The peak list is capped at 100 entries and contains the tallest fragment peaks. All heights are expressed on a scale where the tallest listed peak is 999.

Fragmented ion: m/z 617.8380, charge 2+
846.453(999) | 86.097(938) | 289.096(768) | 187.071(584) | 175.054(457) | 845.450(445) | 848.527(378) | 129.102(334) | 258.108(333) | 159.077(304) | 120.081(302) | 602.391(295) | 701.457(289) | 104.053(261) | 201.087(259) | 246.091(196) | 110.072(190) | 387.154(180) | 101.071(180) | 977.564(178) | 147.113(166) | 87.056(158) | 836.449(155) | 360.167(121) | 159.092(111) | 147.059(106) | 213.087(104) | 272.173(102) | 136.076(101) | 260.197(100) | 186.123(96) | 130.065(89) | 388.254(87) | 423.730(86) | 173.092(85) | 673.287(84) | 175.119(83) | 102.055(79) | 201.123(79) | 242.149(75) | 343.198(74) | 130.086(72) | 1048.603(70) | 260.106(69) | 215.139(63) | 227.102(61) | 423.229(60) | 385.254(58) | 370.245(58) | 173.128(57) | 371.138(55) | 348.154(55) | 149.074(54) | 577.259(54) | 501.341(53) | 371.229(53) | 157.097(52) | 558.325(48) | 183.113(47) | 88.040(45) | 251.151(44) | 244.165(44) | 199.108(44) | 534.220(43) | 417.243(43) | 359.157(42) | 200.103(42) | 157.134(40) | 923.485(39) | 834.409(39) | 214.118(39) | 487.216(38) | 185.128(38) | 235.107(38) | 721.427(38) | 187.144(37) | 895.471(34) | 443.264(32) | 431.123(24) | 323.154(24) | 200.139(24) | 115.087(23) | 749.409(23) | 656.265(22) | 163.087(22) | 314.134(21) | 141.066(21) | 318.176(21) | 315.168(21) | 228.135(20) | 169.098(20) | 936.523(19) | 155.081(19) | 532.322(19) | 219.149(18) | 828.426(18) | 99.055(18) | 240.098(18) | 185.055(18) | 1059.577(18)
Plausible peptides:
1) DAAEFVTIQLK	0.99
Elemental formula: C56H91N13O18 | Calculated monoisotopic mass: 1233.6605 Da | Matched intensity: 43% | Taxon: Nematostella vectensis | Residues whose order the peaks leave open: D1-A2
Peak assignments: immonium L/I 86.097; a1 88.040; immonium Q 101.071; immonium E 102.055; immonium F 120.081; y1-H2O 129.102; y1-NH3 130.086; y1 147.113; a2 159.077; b2 187.071; b3-H2O 240.098; b3 258.108; y2 260.197; internal TIQ 343.198; internal AEF 348.154; a4 359.157; y3-H2O 370.245; y3-NH3 371.229; b4 387.154; y3 388.254; y4 501.341; b5 534.220; y5 602.391; y6 701.457; y7 848.527; y8 977.564; y9 1048.603

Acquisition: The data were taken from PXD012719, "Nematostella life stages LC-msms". This sample is of Nematostella vectensis origin. Digest: trypsin. Acquisition instrument: Q Exactive. These are deconvoluted peaks, so an ion of higher charge, the precursor included, can appear at its 1+ m/z.